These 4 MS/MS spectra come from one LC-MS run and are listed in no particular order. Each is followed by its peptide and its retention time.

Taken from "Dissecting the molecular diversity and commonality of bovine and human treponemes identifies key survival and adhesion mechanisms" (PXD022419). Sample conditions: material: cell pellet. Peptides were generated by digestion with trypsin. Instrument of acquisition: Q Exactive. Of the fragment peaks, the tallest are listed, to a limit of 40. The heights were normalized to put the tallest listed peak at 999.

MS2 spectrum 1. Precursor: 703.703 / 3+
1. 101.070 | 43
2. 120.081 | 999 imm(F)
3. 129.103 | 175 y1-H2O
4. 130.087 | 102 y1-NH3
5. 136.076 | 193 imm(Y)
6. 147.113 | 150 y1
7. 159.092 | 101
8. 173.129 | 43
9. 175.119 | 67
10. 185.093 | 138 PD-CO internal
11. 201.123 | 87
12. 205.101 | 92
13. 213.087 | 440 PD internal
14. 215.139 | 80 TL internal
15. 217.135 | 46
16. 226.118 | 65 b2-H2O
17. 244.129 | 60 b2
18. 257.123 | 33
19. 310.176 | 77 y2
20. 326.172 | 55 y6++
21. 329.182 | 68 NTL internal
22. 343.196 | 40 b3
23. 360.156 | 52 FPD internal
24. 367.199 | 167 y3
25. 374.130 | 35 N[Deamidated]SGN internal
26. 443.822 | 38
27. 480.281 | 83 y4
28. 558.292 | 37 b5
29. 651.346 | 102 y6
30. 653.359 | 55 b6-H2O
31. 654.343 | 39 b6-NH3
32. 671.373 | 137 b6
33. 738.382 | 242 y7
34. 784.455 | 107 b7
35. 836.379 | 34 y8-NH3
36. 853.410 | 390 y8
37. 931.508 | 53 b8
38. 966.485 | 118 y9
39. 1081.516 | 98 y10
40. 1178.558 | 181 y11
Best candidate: DKVNTLIFPDLN[Deamidated]SGNIGYK
Confidence: very strong
Elution time: 63.1 minutes

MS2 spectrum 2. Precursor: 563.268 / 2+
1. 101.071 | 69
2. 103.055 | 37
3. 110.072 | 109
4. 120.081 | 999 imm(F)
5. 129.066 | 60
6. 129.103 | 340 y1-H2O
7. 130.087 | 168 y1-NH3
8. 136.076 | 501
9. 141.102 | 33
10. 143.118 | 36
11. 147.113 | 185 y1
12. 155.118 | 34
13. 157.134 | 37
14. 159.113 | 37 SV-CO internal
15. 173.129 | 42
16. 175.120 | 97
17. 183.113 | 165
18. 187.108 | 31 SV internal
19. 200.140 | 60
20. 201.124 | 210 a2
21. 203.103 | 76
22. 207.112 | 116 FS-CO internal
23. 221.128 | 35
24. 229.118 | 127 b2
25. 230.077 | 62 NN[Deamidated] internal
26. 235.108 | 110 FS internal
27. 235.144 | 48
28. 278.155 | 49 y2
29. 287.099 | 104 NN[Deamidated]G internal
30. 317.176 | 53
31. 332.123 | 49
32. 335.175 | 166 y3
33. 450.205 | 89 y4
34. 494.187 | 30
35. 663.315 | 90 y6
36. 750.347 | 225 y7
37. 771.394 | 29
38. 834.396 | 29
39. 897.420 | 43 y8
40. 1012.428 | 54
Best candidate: LDFSVNN[Deamidated]GMK
Confidence: very strong
Elution time: 46.5 minutes

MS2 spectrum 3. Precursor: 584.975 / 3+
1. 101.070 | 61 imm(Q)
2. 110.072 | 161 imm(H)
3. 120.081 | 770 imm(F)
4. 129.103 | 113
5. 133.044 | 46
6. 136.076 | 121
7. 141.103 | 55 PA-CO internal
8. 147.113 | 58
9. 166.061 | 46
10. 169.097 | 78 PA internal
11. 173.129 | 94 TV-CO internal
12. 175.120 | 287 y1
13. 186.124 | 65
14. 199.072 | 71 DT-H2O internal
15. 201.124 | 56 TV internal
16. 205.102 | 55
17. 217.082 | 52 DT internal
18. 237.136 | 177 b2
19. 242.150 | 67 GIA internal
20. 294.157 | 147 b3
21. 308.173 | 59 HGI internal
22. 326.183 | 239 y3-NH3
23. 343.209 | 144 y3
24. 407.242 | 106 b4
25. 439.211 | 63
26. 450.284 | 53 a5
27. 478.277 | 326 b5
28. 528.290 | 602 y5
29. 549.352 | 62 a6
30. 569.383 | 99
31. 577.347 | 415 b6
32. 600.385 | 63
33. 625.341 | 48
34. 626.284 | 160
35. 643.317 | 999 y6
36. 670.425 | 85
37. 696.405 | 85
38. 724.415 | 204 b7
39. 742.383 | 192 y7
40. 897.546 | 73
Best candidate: VHGIAVFADTVN[Deamidated]GQPAR
Confidence: very strong
Elution time: 44.3 minutes

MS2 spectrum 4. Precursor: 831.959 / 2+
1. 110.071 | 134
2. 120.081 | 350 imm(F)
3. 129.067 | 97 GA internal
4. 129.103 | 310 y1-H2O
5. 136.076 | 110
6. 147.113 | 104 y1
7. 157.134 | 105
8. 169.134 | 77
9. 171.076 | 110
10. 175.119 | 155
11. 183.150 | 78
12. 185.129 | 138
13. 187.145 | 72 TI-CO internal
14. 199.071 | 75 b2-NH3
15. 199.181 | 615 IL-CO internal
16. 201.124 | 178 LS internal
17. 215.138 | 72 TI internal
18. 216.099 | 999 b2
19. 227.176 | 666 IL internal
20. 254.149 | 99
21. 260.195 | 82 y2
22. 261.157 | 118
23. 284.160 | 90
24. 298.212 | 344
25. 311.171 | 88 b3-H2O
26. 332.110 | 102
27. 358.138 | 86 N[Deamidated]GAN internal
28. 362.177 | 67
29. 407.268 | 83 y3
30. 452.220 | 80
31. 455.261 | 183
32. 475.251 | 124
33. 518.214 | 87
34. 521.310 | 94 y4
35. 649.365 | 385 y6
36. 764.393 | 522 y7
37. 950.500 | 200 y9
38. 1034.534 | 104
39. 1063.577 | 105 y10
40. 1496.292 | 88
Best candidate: TNLGTILSVN[Deamidated]GANFLK
Confidence: very strong
Elution time: 68.6 minutes